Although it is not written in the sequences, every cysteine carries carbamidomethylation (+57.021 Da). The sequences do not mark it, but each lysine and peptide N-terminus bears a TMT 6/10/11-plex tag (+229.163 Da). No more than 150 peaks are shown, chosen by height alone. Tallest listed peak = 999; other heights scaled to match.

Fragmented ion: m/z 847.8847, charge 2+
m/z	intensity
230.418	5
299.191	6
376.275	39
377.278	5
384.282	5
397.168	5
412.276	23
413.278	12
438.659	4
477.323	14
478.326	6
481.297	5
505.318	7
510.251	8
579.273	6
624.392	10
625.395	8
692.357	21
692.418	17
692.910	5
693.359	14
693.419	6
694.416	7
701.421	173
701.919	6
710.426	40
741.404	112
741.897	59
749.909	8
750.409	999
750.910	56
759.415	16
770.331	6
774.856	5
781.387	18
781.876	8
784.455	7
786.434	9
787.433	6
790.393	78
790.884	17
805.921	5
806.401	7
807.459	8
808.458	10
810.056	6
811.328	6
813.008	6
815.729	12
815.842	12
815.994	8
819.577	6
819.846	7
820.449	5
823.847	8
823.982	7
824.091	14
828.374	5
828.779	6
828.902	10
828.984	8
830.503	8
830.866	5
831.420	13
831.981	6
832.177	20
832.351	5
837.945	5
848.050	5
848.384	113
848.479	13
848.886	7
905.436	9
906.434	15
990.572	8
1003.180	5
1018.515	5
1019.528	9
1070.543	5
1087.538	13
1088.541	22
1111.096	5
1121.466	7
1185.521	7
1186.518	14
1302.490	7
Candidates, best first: {"S[+79.9663]IS[+79.9663]INS[+79.9663]FTK": "85%"}
Mods: phosphorylation on S1, phosphorylation on S3 and phosphorylation on S6
Elemental formula: C60[13C]8H116N13[15N]2O28P3
Cleavages seen: 7 of 8
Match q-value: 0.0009
From protein: Uncharacterized protein (PF3D7_1206300, A0A143ZZM5)
Protein's organism: Plasmodium falciparum
Observed mass: 1693.755 Da
Order not shown by the fragments: N5-S6
Fragment ions: y1 at 376.275; y1 isotope at 377.278; b1 at 397.168; b2-H3PO4 at 412.276; b2-H3PO4 isotope at 413.278; y2 at 477.323; y2 isotope at 478.326; b2 at 510.251; b3-H3PO4 at 579.273; y3 at 624.392; y3 isotope at 625.395; b4-H3PO4 at 692.357; b4-H3PO4 isotope at 693.359; b5-H3PO4 at 806.401; y5-H3PO4 at 807.459; y5 at 905.436; y6 at 1018.515; y7-H3PO4 at 1087.538; y7 at 1185.521; b8-NH3 at 1302.490

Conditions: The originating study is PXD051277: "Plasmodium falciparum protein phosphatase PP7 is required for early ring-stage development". Species: Plasmodium falciparum 3D7. Conditions of this sample: strain: 3D7 DiCre PP7-HA:loxP; material: schizonts (saponin-lysed parasite pellet); medium: RPMI 1640 with Albumax II in human erythrocytes; extract: SMOAC phosphopeptide enrichment, basic reversed-phase fractionation; tmt channels: vehicle (DMSO) vs rapamycin-induced PP7 disruption, 5 each; fraction: fraction 4. Digestion: trypsin. Note that the data were acquired on Orbitrap Eclipse with CID fragmentation.